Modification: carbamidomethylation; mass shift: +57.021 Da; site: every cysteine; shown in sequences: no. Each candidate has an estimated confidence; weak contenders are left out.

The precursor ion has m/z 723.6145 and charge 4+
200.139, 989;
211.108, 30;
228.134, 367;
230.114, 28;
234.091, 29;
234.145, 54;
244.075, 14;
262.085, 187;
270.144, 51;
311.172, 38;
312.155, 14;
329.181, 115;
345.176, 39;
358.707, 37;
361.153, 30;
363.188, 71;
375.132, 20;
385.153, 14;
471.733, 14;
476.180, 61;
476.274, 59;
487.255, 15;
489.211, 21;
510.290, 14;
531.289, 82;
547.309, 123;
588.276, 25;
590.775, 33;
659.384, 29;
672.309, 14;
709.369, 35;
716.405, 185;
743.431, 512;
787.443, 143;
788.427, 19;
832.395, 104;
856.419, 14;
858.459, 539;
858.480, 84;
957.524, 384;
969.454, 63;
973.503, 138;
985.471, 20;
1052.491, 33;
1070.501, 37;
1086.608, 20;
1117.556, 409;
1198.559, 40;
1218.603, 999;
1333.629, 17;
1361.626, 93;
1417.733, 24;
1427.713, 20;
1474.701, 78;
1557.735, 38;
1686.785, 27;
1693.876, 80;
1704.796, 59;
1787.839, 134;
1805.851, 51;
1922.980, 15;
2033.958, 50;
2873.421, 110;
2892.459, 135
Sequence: SAADRSPFHTQYITETLDAAGKEQVR [0.99]
Modifications: none
Monoisotopic mass: 2890.4209 Da
Intensity explained: 24%
Bond coverage: 16 of 25
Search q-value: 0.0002
From protein: CCA-adding enzyme (cca, A0A060HNR9)
Location: 135-160
Species: Nitrososphaera viennensis
Precursor neutral mass: 2890.429 Da
Order taken from the database: S1-A3, D4-S6, P7-F8, T14-E15, E23-R26
Marked peaks: 716.405 y6+, 787.443 y7+, 973.503 y9+, 1787.839 b16-H2O+, 832.395 b8+, 1361.626 b12+, 858.480 y8+, 531.289 y4+, 1693.876 y15+, 1474.701 b13+, 969.454 b9+, 1704.796 b15+, 1805.851 b16+, 2033.958 b18+, 1198.559 b11+, 1557.735 b14-H2O+, 1070.501 b10+, 358.707 y6++, 709.369 y13++, 1052.491 b10-H2O+, 590.775 b11-H2O++, 659.384 y5+, 230.114 b3+, 1686.785 b15-H2O+, 588.276 b6+, 1417.733 y13+, 1333.629 a12+, 487.255 y9++, 1922.980 y17+, 672.309 b12-H2O++

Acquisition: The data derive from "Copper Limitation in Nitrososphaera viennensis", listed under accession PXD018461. The sample was taken from Nitrososphaera viennensis EN76. Sample conditions: strain: EN76; material: cells; treatment: copper limitation (TETA chelator); time: 13 days; extract: TRIzol protein extract. Enzyme: trypsin. Instrument | Q Exactive Plus. Processing: isotope clusters collapsed and converted to charge 1; other peaks left as measured.